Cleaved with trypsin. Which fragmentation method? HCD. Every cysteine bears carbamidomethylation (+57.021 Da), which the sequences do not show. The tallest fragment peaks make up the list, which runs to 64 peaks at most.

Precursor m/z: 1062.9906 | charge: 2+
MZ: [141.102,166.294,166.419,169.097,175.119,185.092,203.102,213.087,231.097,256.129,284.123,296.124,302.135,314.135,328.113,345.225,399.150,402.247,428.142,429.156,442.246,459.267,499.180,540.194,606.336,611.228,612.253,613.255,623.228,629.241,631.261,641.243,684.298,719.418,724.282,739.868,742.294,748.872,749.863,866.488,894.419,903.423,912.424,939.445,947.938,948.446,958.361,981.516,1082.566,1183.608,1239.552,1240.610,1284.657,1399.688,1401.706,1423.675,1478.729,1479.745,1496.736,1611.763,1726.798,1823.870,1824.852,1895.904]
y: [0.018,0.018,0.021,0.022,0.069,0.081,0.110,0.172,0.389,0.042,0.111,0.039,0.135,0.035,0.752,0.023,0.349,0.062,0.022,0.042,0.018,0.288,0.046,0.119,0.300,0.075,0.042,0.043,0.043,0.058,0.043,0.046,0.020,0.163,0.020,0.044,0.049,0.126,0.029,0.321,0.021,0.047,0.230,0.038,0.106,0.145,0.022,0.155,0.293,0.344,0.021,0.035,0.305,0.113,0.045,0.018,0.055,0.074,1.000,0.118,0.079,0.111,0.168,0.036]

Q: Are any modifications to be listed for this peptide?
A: No, there is none to report.

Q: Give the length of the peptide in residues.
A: Length: 20 residues.

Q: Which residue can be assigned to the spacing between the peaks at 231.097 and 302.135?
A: The residue matching the gap of 71.038 is alanine (A), residue mass 71.037.

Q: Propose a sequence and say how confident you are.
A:
  TEAPDDPDTTTDFLFGGGLR	confident

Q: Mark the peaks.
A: AP-CO internal at 141.102 | AP internal at 169.097 | y1 at 175.119 | a2 at 203.102 | b2-H2O at 213.087 | b2 at 231.097 | b3-H2O at 284.123 | PDT-H2O internal at 296.124 | b3 at 302.135 | PDT internal at 314.135 | PDD internal at 328.113 | y3 at 345.225 | APDD internal at 399.150 | y4 at 402.247 | y5-NH3 at 442.246 | y5 at 459.267 | PDDPD internal at 540.194 | y6 at 606.336 | b6-H2O at 611.228 | b6 at 629.241 | PDTTTD internal at 631.261 | PDDPDT internal at 641.243 | y7 at 719.418 | y14-H2O^2 at 739.868 | y14^2 at 748.872 | y8 at 866.488 | y17-H2O^2 at 903.423 | y17^2 at 912.424 | y18^2 at 947.938 | y18^2 M+1 at 948.446 | y9 at 981.516 | y10 at 1082.566 | y11 at 1183.608 | y12 at 1284.657 | y13 at 1399.688 | y14-H2O at 1478.729 | y14-H2O M+1 at 1479.745 | y14 at 1496.736 | y15 at 1611.763 | y16 at 1726.798

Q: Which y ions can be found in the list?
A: y1, y3, y4, y5, y6, y7, y8, y9, y10, y11, y12, y13, y14, y15, y16, y17 and y18.

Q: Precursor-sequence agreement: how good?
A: Theory gives m/z 1062.9896; the error is then +0.9 ppm.